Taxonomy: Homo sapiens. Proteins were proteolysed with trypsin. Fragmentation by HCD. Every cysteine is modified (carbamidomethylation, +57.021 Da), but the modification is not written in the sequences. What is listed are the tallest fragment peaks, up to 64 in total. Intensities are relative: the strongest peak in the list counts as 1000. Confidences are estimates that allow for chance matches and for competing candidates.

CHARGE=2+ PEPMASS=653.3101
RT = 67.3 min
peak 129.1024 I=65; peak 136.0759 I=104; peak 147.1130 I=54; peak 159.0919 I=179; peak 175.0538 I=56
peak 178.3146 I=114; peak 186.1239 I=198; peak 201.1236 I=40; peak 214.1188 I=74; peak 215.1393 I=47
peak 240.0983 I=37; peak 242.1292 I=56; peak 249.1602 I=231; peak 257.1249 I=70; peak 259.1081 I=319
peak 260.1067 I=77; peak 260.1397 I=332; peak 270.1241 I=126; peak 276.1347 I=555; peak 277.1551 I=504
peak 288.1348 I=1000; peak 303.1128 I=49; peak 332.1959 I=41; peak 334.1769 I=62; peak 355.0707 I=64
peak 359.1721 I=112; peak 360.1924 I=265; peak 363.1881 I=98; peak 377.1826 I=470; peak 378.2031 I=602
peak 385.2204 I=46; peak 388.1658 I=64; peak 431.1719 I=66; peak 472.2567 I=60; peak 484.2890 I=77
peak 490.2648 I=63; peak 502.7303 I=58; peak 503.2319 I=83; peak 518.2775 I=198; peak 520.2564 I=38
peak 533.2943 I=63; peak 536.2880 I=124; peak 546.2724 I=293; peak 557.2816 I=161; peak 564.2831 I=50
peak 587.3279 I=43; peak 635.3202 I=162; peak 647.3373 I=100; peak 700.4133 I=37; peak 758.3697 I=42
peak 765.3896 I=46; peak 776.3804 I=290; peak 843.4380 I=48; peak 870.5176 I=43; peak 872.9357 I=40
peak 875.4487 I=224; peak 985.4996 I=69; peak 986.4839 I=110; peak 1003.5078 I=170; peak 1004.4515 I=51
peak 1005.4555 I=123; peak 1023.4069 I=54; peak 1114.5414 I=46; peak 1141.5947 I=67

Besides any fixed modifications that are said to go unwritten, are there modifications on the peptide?
Yes: carbamylation on the N-terminus.

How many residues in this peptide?
Length: 11 residues.

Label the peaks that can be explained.
| m/z | ion |
|---|---|
| 147.1130 | y1 +K |
| 363.1881 | y3 +SE |
| 533.2943 | y5 +GL |
| 647.3373 | y6 +N |
| 776.3804 | y7 +E |
| 875.4487 | y8 +V |
| 1003.5078 | y9 +Q |
| 175.0538 | b1 +[Carbamyl]-M |
| 303.1128 | b2 +Q |
| 431.1719 | b3 +Q |
| 129.1024 | y1-H2O |
| 758.3697 | y7-H2O |
| 985.4996 | y9-H2O |
| 986.4839 | y9-NH3 |
| 1114.5414 | y10-NH3 |
| 557.2816 | y10-H2O 2+ |

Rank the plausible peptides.
[Carbamyl]-MQQVENGLSEK - probable, 85%

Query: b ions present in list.
b1, b2 and b3.